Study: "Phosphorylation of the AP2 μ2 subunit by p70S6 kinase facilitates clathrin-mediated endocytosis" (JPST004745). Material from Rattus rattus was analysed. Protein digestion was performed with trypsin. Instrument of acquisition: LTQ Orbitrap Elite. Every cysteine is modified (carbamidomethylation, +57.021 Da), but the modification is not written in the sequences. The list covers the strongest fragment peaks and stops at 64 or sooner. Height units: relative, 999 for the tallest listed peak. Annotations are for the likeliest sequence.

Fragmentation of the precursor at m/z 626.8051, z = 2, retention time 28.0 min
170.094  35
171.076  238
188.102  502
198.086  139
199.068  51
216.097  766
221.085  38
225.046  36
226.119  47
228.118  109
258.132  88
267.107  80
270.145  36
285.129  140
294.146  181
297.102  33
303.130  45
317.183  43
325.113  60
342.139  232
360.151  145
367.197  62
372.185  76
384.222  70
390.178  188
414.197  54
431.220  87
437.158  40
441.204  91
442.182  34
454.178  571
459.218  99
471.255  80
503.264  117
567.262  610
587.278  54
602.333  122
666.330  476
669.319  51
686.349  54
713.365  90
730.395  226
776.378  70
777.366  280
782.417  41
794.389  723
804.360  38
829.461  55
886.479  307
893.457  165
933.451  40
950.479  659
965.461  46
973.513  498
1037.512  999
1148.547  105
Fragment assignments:
* 294.15 = y(2)
* 454.18 = y(3)
* 567.26 = y(4)
* 666.33 = y(5)
* 794.39 = y(6)
* 893.46 = y(7)
* 950.48 = y(8)
* 1037.51 = y(9)
* 216.10 = b(2)
* 303.13 = b(3)
* 360.15 = b(4)
* 459.22 = b(5)
* 587.28 = b(6)
* 686.35 = b(7)
* 390.18 = y(3)-CH4SO
* 503.26 = y(4)-CH4SO
* 602.33 = y(5)-CH4SO
* 730.40 = y(6)-CH4SO
* 777.37 = y(6)-NH3
* 829.46 = y(7)-CH4SO
* 886.48 = y(8)-CH4SO
* 933.45 = y(8)-NH3
* 973.51 = y(9)-CH4SO
* 198.09 = b(2)-H2O
* 342.14 = b(4)-H2O
* 441.20 = b(5)-H2O
* 669.32 = b(7)-NH3
* 188.10 = a(2)
* 372.19 = int(SGVQ)
* 384.22 = int(GVQV)
Match: NTSGVQVICM[Oxidation]K - very high
Molecular formula: C50H89N15O18S2 | Precursor mass error: +0.4 ppm | Bonds covered: 8 of 10 | Residues the ladder does not order: N1-T2, M10-K11